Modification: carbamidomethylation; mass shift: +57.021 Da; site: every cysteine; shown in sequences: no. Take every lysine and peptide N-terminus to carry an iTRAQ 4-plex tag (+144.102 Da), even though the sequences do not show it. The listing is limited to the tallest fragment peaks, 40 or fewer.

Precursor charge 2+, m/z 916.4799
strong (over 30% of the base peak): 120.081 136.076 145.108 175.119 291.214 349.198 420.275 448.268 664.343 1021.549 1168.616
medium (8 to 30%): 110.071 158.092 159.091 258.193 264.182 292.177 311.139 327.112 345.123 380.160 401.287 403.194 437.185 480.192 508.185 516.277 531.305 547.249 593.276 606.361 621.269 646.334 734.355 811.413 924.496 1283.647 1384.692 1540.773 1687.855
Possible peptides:
1) FGVTDFPSCYLLLR [99%]
Chemical formula: C83[13C]3H130N19[15N]O22S
Error: -0.4 ppm
Explained intensity: 78%
Bond coverage: 9 of 13
From protein: Sulfhydryl oxidase 1 (Qsox1, Q8BND5)
Neutral mass: 1830.945 Da
Residues the ladder does not order: S8-L11
Peak identities: y1 +R (175.12), y3 +LL (401.29), y7 (924.50), y8 +P (1021.55), y9 +F (1168.62), y10 +D (1283.65), y11 +T (1384.69), y13 +GV (1540.77), b1 +F (292.18), b2 +G (349.20), b3 +V (448.27), b5 +TD (664.34), b6 +F (811.41), y1-NH3 (158.09), b4-H2O (531.31), b5-H2O (646.33), a1 (264.18), a3 (420.28), internal PSC-H2O (327.11), internal PSC (345.12), internal CYL (437.19), internal PSCY (508.19), internal PSCYL (621.27), internal PSCYLL (734.36), imm F (120.08), imm Y (136.08), intact tag (145.11)

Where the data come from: Taxonomy: Mus musculus. Recorded for this sample: material: sperm; itraq mix: Cmtm4 knockout and wild type. Protease for the digest: trypsin. The measurements were made on Q Exactive.